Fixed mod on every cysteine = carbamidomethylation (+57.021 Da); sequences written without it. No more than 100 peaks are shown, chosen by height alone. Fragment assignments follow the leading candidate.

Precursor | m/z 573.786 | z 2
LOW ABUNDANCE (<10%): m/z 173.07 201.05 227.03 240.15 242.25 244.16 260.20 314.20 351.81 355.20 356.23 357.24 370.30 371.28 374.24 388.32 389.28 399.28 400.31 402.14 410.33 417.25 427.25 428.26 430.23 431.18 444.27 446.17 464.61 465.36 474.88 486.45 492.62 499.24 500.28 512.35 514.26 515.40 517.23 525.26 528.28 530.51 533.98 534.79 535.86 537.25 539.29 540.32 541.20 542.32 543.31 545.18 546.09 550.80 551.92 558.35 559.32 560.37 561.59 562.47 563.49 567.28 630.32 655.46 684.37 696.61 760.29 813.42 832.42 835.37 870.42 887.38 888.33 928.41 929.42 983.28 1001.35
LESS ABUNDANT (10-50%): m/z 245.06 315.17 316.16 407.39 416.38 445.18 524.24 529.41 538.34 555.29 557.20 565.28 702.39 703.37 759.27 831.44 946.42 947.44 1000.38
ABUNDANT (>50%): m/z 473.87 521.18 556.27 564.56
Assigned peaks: y2 260.20 | y3 388.32 | y4 517.23 | y6 702.39 | y6++ 351.81 | y7 831.44 | y7++ 416.38 | y8 946.42 | y8++ 473.87 | y9++ 538.34 | b2 201.05 | b3 316.16 | b4 445.18 | b6 630.32 | b7 759.27 | b8 887.38 | b9 1000.38 | y4-H2O 499.24 | y6-H2O 684.37 | y7-H2O 813.42 | y7-H2O++ 407.39 | y8-H2O 928.41 | y9-H2O++ 529.41 | b4-H2O 427.25 | b5-H2O 555.29 | b8-NH3 870.42 | a2 173.07 | y3-NH3 or b7-H2O++ 371.28 | b5-NH3 or y5-H2O 556.27 | p-H2O++ 564.56 | y3 iso1 389.28 | y6 iso1 703.37 | b7 iso1 760.29 | y7 iso1 832.42 | b8 iso1 888.33 | y8 iso1 947.44 | b9 iso1 1001.35
Rank 1: AEDEKGEQLK
P(correct): 99%
Next best: -
PTMs: none
Chemical formula: C47H79N13O20
Calculated mass: 1145.5564 Da
Explained intensity: 62%
Bond coverage: 8 of 9
Measured neutral mass: 1145.557 Da

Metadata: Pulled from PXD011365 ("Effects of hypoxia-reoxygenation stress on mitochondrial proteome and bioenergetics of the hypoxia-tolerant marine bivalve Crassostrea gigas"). The specimen is from Magallana gigas. The study asks how hypoxia-reoxygenation stress changes mitochondrial function and the mitochondrial proteome and phosphoproteome of the hypoxia-tolerant Pacific oyster. Gill mitochondria from oysters exposed to normoxia (control), 24 h hypoxia, or hypoxia followed by 1 h reoxygenation were analysed. Total mitochondrial proteome (n=3 per condition) and phosphoprotein-enriched fractions (n=5 per condition) were measured. enzyme=trypsin. Fragmentation | CID. MS2 resolution: low (0.5 m/z tolerance).